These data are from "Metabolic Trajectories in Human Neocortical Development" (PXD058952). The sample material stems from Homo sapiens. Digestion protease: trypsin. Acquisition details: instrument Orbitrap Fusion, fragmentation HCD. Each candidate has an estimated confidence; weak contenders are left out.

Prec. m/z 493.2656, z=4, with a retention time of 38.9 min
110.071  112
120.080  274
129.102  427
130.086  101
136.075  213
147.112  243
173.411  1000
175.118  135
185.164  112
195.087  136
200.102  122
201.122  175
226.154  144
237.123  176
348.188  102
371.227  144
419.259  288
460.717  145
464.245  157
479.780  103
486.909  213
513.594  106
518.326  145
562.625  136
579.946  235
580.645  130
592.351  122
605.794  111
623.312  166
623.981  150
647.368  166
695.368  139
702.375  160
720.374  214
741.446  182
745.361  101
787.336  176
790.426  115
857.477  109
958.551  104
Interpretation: GHAAFTSDPKPTIEVSGKK (confidence 0.90)
PTMs: none
Molecular formula: C87H140N24O28
Monoisotopic mass: 1969.0269 Da
Intensity explained: 34%
Cleavages seen: 8 of 18
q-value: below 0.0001
Protein match: Glutathione reductase, mitochondrial (GSR, P00390)
Residues: 172-190
Taxon: Homo sapiens
Order taken from the database: G1-H2, A3-D8, P9-K10, P11-T12, S16-K18
Interpreted peaks:
110.071  112 <imm(H)>
120.080  274 <imm(F)>
129.102  427 <y1-H2O>
130.086  101 <y1-NH3>
136.075  213 <n/a>
147.112  243 <y1>
173.411  1000 <n/a>
175.118  135 <n/a>
185.164  112 <n/a>
195.087  136 <b2>
200.102  122 <n/a>
201.122  175 <n/a>
226.154  144 <n/a>
237.123  176 <n/a>
348.188  102 <n/a>
371.227  144 <n/a>
419.259  288 <y4>
460.717  145 <n/a>
464.245  157 <n/a>
479.780  103 <y9++>
486.909  213 <n/a>
513.594  106 <n/a>
518.326  145 <y5>
562.625  136 <n/a>
579.946  235 <n/a>
580.645  130 <n/a>
592.351  122 <y11++>
605.794  111 <b12++>
623.312  166 <n/a>
623.981  150 <n/a>
647.368  166 <y6>
695.368  139 <n/a>
702.375  160 <n/a>
720.374  214 <n/a>
741.446  182 <n/a>
745.361  101 <n/a>
787.336  176 <b8>
790.426  115 <n/a>
857.477  109 <n/a>
958.551  104 <y9>